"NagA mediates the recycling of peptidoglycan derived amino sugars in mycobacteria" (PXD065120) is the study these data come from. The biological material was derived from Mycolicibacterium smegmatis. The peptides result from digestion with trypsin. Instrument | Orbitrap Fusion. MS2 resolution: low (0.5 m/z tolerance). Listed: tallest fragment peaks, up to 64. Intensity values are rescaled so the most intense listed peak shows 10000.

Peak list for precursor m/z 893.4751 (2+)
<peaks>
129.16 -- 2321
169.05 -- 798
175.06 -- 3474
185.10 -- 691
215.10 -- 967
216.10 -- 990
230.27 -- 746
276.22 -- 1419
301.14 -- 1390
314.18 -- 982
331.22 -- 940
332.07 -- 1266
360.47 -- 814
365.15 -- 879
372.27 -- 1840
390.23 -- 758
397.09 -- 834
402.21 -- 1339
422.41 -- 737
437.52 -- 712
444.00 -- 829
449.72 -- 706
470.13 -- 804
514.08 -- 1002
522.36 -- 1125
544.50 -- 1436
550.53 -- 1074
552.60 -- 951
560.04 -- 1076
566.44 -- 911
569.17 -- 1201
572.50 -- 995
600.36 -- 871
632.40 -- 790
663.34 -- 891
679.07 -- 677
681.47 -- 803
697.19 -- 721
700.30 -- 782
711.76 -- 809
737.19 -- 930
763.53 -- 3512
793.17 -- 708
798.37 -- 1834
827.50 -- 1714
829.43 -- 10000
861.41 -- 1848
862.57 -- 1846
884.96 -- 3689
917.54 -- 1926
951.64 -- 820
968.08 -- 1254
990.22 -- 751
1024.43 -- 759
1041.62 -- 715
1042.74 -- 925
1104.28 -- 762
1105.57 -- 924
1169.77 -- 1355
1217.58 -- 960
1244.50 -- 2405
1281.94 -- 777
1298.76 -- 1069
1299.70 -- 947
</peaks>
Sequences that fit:
1. MEAFTTHTGIGVPLRR (very strong, 99%)
PTMs: none
Theoretical neutral mass: 1784.9356 Da
Error: +0.0 ppm
Bonds covered: 5 of 15
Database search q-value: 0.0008
From protein: 3-isopropylmalate dehydratase small subunit (leuD, A0QUZ0)
Location: 1-16
Species: Mycolicibacterium smegmatis
Fragment assignments:
y1 175.06
b3-18 or y2-17 314.18
y2 331.22
b3 332.07
b6-18 663.34
b6 681.47
y14(2+) 763.53
precursor-18(2+) 884.96
y9-17 951.64
y10 1105.57